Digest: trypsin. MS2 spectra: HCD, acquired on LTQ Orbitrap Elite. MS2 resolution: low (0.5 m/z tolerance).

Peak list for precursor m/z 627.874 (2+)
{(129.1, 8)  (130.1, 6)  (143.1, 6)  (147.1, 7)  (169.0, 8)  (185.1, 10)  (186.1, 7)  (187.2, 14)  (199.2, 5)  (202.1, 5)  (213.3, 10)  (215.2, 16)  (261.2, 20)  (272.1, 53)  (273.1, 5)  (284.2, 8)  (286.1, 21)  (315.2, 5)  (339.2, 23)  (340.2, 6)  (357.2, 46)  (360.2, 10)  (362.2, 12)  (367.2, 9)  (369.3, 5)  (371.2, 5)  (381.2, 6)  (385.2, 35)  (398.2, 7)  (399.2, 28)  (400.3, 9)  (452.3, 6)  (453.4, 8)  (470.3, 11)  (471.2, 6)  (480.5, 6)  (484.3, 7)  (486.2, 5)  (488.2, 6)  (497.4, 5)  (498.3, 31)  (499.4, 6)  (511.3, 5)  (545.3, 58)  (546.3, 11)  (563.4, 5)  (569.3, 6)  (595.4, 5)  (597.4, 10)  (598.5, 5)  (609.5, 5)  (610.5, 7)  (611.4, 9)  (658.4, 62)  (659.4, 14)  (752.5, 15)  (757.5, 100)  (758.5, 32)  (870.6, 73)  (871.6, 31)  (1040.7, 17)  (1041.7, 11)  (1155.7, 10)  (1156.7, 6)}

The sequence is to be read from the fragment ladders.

In neutral form, the 2+ precursor at m/z 627.874 has a mass of 1253.733 Da.

y-ion series, C-terminus onward, starting at 19.018 (water plus a proton):
y1 147.1: +128.1 = K/Q
y2 261.2: +114.1 = N
y3 360.2: +99.0 = V
y4 488.2: +128.0 = K/Q
y5 545.3: +57.1 = G
y6 658.4: +113.1 = L/I
y7 757.5: +99.1 = V
y8 870.6: +113.1 = L/I
y10 1040.7: +170.1 = possibly A + V, or G + L/I
y11 1155.7: +115.0 = D
The gap from the last y ion to the whole peptide (MH+) is 99.0, which corresponds to V

b series, read from the N-terminus, starting from a proton (1.007):
b2 215.2: +214.2 = possibly D + V, or L/I + T
b3 272.1: +56.9 = G
b4 385.2: +113.1 = L/I
b5 498.3: +113.1 = L/I
b6 597.4: +99.1 = V

VDGLIVLGQVNK matches; calculated mass 1253.734 Da. Note that the steps do not separate L from I or K from Q.

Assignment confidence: 0.99
Assigned peaks: 129.1 y1-18 | 147.1 y1 | 187.2 a2 | 215.2 b2 | 261.2 y2 | 272.1 b3 | 357.2 a4 | 360.2 y3 | 367.2 b4-18 | 385.2 b4 | 470.3 a5 or y4-18 | 488.2 y4 | 498.3 b5 | 499.4 b5 isotope | 545.3 y5 | 546.3 y5 isotope | 597.4 b6 | 598.5 b6 isotope | 658.4 y6 | 659.4 y6 isotope | 757.5 y7 | 758.5 y7 isotope | 870.6 y8 | 871.6 y8 isotope | 1040.7 y10 | 1041.7 y10 isotope | 1155.7 y11 | 1156.7 y11 isotope